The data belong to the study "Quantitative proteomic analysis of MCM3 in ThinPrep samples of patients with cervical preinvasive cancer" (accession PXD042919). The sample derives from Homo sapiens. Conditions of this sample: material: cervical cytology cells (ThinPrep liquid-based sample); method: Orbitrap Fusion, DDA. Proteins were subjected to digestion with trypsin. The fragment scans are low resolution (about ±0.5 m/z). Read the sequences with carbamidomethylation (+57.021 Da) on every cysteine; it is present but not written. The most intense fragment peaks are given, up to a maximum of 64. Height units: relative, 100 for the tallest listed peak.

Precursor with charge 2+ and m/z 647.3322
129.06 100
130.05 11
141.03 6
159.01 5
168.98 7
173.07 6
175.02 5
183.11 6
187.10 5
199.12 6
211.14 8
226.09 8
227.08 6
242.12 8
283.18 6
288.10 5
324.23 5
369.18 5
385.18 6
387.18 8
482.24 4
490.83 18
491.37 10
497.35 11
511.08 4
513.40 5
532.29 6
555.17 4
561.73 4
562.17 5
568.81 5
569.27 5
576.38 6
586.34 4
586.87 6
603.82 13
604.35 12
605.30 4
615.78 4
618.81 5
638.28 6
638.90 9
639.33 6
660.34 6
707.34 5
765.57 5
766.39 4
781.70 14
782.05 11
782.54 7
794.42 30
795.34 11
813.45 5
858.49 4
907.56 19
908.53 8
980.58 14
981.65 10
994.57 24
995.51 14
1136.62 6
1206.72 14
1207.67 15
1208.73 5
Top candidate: GNKSISMSVAGSR (99%)
PTMs: none; Elemental formula: C51H92N18O19S; Precursor mass error: -0.6 ppm; Intensity explained: 24%; Cleavages seen: 6 of 12; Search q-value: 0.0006; Taxon: Homo sapiens; Neutral mass: 1292.650 Da
Marked peaks: 175.02 -> y1; 283.18 -> b3-NH3; 369.18 -> b4-H2O; 387.18 -> b4; 482.24 -> b5-H2O; 569.27 -> b6-H2O; 576.38 -> y6; 707.34 -> y7; 794.42 -> y8; 795.34 -> y8 M+1; 907.56 -> y9; 908.53 -> y9 M+1; 994.57 -> y10; 995.51 -> y10 M+1